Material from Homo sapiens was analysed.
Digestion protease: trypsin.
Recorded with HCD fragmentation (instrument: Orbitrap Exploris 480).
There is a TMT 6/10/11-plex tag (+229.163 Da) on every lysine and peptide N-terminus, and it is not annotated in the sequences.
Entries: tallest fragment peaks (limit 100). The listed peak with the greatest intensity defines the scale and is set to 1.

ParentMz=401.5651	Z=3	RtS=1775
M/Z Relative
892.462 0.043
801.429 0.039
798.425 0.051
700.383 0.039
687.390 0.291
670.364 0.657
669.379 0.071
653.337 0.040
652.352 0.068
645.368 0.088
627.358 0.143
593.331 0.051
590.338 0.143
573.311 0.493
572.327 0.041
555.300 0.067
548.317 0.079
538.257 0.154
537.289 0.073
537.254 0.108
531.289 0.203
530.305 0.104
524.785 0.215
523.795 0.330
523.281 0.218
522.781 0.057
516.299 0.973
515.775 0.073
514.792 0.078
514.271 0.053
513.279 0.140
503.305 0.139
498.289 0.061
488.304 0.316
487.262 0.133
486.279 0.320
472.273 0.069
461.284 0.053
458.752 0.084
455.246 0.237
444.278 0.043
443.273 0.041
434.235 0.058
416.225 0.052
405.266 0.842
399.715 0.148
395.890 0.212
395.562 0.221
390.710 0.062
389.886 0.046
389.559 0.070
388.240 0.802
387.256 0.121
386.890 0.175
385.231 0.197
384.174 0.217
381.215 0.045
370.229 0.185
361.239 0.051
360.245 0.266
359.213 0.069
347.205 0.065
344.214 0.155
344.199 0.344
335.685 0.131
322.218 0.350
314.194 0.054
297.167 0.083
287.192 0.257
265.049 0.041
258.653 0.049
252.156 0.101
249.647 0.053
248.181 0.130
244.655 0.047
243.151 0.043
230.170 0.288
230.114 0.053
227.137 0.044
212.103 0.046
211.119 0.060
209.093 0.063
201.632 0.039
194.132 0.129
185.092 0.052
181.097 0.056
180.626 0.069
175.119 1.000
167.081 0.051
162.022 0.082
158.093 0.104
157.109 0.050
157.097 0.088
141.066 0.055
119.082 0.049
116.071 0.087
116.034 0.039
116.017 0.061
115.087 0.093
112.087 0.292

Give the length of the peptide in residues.
Peptide length = 9 residues.

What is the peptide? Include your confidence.
GTQPSTARR, probability 0.99

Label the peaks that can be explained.
  175.119 y1
  201.632 y3(2+)
  503.305 y4
  252.156 y4(2+)
  590.338 y5
  687.390 y6
  344.199 y6(2+)
  458.752 y8(2+)
  287.192 b1
  388.240 b2
  516.299 b3
  700.383 b5
  801.429 b6
  514.792 b8(2+)
  157.109 y1-H2O
  158.093 y1-NH3
  314.194 y2-NH3
  385.231 y3-NH3
  486.279 y4-NH3
  243.151 y4-H2O(2+)
  572.327 y5-H2O
  573.311 y5-NH3
  669.379 y6-H2O
  670.364 y6-NH3
  335.685 y6-NH3(2+)
  798.425 y7-NH3
  399.715 y7-NH3(2+)
  370.229 b2-H2O
  498.289 b3-H2O
  360.245 a2
  488.304 a3
  395.562 precursor-H2O(3+)
  395.890 precursor-NH3(3+)
  157.097 int(PS-CO)
  167.081 int(PS-H2O)
  185.092 int(PS)
  212.103 int(TQ-H2O)
  230.114 int(TQ)
  416.225 int(STAR)
  513.279 int(PSTAR)
  112.087 R-NH3 immonium
  230.170 intact tag